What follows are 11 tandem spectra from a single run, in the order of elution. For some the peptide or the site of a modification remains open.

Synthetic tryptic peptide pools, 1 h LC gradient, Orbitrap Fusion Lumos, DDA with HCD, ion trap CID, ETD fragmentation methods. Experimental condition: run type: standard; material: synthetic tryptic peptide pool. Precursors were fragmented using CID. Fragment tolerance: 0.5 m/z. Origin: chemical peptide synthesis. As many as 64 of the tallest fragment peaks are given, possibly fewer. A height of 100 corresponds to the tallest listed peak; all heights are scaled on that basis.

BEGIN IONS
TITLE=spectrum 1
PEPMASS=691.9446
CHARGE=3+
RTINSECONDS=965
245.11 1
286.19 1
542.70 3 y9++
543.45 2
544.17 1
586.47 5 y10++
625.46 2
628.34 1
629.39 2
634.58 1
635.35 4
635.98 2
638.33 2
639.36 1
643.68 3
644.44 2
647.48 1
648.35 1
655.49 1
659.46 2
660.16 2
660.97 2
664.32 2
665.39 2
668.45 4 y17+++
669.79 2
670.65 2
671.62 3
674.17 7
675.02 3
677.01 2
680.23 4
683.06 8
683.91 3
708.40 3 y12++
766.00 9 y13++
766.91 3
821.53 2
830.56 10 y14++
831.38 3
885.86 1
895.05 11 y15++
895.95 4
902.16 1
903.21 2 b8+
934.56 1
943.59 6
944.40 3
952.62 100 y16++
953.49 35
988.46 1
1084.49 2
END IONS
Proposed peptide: AVDEEDEDSPSEC(+57.02)HTPEK (probable)
Precursor neutral mass: 2072.812 Da

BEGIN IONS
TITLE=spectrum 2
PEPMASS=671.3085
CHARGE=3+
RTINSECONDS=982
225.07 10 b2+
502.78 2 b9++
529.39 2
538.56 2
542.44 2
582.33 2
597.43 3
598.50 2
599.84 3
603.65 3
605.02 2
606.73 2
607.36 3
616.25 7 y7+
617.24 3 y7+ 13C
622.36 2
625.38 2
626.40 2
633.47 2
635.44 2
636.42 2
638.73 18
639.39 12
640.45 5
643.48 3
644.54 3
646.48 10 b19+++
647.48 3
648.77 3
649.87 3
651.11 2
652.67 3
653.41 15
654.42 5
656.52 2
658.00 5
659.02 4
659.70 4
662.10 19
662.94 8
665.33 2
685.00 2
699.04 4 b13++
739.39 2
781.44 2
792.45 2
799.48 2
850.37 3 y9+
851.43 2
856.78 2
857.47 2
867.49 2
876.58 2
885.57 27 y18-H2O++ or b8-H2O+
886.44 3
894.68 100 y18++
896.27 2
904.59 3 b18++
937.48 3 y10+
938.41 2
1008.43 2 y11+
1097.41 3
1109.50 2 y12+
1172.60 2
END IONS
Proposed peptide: SHPETLTHTASPHPGGAEEG (probable)
Precursor neutral mass: 2010.904 Da

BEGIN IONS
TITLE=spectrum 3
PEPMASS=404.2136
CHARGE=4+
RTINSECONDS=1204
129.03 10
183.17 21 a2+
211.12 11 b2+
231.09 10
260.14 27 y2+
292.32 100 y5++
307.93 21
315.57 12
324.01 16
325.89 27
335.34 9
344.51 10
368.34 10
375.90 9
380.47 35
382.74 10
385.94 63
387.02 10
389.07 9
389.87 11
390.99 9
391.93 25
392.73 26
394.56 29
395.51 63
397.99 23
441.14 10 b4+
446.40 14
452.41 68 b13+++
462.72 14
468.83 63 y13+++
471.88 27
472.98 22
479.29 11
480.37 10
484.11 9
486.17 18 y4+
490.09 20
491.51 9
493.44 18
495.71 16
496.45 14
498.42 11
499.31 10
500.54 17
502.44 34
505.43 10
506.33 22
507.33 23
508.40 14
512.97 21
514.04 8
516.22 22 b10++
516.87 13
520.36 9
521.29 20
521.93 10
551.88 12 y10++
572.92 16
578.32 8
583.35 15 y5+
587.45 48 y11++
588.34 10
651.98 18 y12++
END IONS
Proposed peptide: PLTEASAHSHPPEIK (confident)
Precursor neutral mass: 1612.825 Da

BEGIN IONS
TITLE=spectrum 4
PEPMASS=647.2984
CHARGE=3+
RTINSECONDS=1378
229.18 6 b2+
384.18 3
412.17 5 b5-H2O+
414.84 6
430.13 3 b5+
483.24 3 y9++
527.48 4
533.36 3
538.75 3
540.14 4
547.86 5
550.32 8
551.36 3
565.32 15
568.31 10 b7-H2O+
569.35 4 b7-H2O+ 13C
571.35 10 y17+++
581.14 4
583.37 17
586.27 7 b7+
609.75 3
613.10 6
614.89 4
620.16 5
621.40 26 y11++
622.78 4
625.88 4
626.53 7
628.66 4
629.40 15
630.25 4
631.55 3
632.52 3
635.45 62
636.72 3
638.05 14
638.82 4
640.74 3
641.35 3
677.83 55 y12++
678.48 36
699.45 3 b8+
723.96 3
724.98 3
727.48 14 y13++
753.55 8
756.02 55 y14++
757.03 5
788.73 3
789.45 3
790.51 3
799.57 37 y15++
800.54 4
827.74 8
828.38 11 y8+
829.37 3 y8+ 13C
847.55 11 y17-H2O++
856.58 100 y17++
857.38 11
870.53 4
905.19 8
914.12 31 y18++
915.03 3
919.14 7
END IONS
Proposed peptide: LDGGSGVIM(+15.99)EHPGEESPGR (confident)
Precursor neutral mass: 1938.873 Da

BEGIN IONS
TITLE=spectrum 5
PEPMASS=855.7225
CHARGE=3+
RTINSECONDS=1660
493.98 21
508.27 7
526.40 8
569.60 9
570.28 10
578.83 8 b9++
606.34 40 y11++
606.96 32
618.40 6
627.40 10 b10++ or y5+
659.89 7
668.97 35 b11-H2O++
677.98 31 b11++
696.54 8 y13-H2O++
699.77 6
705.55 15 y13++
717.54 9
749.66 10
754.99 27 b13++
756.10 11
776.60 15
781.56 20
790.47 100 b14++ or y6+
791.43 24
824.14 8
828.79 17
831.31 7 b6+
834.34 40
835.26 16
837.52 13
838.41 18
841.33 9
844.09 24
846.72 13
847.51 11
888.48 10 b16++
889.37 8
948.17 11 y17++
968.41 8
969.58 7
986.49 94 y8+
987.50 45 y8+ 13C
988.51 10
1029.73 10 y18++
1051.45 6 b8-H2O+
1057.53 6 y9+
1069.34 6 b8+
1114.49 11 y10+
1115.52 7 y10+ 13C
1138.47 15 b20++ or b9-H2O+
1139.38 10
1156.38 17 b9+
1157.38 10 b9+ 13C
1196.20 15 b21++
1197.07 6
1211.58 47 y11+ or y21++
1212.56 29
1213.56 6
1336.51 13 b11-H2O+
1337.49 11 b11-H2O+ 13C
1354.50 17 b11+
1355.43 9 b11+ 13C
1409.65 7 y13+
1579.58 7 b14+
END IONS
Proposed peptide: C(+39.99)VQHYC(+57.02)HTSPTPGAPVYTHVDR (likely)
Precursor neutral mass: 2564.146 Da

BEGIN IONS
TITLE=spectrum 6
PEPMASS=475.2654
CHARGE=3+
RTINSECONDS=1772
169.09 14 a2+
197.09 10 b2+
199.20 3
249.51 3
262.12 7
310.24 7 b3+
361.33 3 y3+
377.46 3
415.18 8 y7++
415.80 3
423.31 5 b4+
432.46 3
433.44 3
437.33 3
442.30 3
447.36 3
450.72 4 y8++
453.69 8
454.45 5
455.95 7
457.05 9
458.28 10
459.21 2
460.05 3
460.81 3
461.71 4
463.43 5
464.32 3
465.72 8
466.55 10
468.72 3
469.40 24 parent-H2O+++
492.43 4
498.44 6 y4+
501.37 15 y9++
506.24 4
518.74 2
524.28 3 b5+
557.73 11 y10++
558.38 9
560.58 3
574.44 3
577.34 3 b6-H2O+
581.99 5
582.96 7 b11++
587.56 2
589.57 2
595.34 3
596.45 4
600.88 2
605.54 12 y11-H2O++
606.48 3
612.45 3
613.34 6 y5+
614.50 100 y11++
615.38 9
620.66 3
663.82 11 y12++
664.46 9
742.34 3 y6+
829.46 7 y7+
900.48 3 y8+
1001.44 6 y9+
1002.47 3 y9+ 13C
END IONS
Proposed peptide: PVLITASEDHTLK (confident)
Precursor neutral mass: 1422.774 Da

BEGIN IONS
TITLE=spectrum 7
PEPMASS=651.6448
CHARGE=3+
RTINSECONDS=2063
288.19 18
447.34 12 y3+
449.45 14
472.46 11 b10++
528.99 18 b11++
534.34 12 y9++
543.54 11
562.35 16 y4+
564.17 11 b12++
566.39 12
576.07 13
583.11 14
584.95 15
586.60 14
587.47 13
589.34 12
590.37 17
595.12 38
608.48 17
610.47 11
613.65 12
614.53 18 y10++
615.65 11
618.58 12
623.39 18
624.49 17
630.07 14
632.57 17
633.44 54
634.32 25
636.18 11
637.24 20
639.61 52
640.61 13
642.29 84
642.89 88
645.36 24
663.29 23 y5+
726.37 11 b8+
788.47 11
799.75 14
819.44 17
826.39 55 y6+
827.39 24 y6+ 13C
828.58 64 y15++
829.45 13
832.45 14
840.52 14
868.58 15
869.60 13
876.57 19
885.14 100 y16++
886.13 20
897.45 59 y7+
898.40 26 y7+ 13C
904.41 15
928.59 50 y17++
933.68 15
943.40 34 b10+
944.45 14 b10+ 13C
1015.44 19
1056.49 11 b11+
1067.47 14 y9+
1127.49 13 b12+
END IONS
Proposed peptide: PSLGSNVAC(+57.02)GLAYTDYHK (confident)
Precursor neutral mass: 1951.913 Da

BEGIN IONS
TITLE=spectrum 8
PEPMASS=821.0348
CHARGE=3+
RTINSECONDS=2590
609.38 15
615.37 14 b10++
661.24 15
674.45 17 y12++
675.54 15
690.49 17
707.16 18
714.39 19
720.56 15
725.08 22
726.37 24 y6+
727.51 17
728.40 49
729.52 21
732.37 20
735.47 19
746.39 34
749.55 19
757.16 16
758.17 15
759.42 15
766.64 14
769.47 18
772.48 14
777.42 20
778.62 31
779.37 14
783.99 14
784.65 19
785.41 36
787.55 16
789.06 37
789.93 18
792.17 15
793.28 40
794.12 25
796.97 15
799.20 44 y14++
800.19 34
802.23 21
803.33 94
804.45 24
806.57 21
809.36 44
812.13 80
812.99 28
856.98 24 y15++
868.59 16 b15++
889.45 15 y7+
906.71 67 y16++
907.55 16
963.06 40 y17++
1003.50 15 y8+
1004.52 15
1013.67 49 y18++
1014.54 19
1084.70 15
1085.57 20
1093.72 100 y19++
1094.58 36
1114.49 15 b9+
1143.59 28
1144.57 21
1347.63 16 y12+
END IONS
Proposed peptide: DC(+57.02)C(+57.02)TIVDHIN(+0.98)GATNYFFSPTK (probable); DC(+57.02)C(+57.02)TIVDHINGATN(+0.98)YFFSPTK (unlikely)
Positional isomers that this scan does not fully resolve.
Precursor neutral mass: 2460.083 Da

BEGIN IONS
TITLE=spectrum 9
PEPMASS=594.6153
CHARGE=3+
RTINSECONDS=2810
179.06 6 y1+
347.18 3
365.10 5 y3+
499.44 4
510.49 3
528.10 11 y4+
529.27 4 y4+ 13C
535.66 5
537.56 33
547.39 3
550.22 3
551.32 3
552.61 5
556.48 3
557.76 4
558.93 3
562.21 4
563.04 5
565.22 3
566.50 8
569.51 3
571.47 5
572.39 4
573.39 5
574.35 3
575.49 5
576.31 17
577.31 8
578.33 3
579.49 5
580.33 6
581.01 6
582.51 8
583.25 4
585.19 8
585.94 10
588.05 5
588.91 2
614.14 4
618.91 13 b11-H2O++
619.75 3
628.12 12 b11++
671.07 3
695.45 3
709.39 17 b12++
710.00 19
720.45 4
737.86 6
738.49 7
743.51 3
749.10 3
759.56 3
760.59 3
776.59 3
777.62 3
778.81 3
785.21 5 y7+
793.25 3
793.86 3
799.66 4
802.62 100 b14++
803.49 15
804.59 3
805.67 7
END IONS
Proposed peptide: THTFHFLLGSIYGEC(+57.02) (probable)
Precursor neutral mass: 1780.824 Da

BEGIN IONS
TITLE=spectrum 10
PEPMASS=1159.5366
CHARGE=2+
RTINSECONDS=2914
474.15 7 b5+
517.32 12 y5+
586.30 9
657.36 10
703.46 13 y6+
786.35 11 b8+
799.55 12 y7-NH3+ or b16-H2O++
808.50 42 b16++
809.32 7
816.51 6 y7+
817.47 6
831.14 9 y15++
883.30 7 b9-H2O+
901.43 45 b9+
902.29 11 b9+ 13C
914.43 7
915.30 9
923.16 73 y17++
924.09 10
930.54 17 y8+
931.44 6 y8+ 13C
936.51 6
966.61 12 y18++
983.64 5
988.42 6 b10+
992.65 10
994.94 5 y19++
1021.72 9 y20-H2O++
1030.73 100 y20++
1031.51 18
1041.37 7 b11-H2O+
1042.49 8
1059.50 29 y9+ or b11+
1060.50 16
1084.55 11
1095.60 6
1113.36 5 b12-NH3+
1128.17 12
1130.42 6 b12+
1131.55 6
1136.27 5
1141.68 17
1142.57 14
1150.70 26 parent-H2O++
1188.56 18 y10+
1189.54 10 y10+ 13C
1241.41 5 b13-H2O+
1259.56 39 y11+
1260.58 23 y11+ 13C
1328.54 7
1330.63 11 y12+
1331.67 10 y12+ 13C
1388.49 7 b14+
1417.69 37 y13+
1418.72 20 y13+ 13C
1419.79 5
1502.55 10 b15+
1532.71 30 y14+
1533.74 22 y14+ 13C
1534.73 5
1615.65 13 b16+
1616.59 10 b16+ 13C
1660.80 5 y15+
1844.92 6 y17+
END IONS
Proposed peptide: C(+39.99)DAGSPSKDSAAEENLWSLVAK (likely)
Precursor neutral mass: 2317.059 Da

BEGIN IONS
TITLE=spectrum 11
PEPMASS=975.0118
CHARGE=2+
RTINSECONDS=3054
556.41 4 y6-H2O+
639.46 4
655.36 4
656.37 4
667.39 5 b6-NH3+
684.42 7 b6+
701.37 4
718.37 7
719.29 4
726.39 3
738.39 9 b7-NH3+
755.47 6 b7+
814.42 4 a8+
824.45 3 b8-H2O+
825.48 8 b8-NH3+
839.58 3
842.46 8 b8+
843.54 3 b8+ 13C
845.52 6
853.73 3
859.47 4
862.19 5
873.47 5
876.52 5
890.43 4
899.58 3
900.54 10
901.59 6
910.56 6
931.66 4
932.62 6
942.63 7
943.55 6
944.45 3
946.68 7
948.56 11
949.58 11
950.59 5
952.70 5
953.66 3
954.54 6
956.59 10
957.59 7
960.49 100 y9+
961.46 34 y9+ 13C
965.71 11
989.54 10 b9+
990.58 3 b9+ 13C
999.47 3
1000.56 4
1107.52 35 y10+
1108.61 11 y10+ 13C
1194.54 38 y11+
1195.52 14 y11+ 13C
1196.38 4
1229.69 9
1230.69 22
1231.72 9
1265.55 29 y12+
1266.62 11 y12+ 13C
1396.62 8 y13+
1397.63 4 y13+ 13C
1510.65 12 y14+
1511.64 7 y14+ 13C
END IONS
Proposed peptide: LILVNMASFPEC(+57.02)TAAAIK (probable)
Precursor neutral mass: 1948.009 Da